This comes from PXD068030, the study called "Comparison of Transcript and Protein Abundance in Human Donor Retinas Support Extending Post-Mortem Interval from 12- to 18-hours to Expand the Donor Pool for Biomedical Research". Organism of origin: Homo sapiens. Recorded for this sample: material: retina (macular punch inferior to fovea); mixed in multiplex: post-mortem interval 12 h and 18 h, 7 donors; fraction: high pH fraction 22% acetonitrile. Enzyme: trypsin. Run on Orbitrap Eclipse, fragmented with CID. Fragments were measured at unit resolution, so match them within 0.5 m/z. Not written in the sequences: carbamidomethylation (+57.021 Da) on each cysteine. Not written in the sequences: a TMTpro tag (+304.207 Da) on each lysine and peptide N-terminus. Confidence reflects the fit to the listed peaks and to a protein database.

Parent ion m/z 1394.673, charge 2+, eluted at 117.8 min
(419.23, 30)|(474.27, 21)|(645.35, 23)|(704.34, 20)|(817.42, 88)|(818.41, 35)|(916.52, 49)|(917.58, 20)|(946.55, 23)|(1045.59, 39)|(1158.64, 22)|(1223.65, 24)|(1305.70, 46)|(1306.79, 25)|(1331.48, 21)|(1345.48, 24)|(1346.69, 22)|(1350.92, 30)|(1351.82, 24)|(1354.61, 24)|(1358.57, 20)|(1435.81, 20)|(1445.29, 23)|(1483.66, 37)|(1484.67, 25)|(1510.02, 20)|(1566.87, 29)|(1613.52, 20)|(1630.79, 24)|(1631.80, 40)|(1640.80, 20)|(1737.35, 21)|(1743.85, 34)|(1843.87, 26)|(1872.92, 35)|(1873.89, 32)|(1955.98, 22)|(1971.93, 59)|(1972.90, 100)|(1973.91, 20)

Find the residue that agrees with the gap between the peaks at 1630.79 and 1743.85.
The residue mass of leucine or isoleucine (L/I) is 113.08, which matches the gap of 113.06.

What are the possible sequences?
  NPEGDENYMEFLEVLTEGLER (secure)

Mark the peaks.
474.27 y4; 704.34 y6; 916.52 y8; 1045.59 y9; 1158.64 y10; 1305.70 y11; 1971.93 y16; 419.23 b1; 645.35 b3; 946.55 b6; 1223.65 b8; 1354.61 b9; 1483.66 b10; 1630.79 b11; 1743.85 b12; 1872.92 b13; 817.42 y7 or b5; 917.58 y8 isotope; 1306.79 y11 isotope; 1484.67 b10 isotope; 1873.89 b13 isotope

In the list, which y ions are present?
y4, y6, y8, y9, y10, y11 and y16.